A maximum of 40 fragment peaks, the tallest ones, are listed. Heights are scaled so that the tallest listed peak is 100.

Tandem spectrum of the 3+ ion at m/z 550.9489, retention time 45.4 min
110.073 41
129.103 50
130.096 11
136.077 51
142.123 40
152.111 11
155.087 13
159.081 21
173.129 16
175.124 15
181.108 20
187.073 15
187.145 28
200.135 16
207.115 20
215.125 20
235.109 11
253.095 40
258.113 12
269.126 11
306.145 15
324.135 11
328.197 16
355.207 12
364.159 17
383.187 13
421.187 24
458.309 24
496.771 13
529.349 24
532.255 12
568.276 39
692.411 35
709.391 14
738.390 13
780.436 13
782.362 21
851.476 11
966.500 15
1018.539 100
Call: QASIADVDAAYEAAKK (prob. 0.90)
Monoisotopic mass: 1649.8261 Da
Error: -0.7 ppm
Explained intensity: 28%
Cleavages seen: 4 of 15
Species: Corynebacterium glutamicum
Measured neutral mass: 1649.825 Da
Order taken from the database: Q1-V7, Y11-K16
What each peak is:
mz,ion
709.391,y6
780.436,y7 +A
851.476,y8 +A
966.500,y9 +D
129.103,y1-H2O
269.126,b3-H2O
383.187,b4-NH3
568.276,b6-H2O
782.362,b8-H2O
306.145,internal AAY
136.077,Imm-Y

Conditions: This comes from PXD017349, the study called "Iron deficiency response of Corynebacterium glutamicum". Derived from Corynebacterium glutamicum ATCC 13032. The study examines how the soil bacterium Corynebacterium glutamicum adjusts its proteome to iron limitation during growth in glucose minimal medium. Wild-type cells were grown with regular (36 µM) or low (1 µM) iron in biological triplicates, with technical replicates, and harvested in late exponential phase. They were analysed by shotgun nanoLC-MS/MS and SWATH-MS quantification. Recorded for this sample: strain: ATCC 13032; genotype: wild type; material: cells; medium: glucose minimal medium; time: late exponential phase; treatment: regular iron; dose: 36 µM iron. The protease used was trypsin. Mass spectrometer: TripleTOF 6600.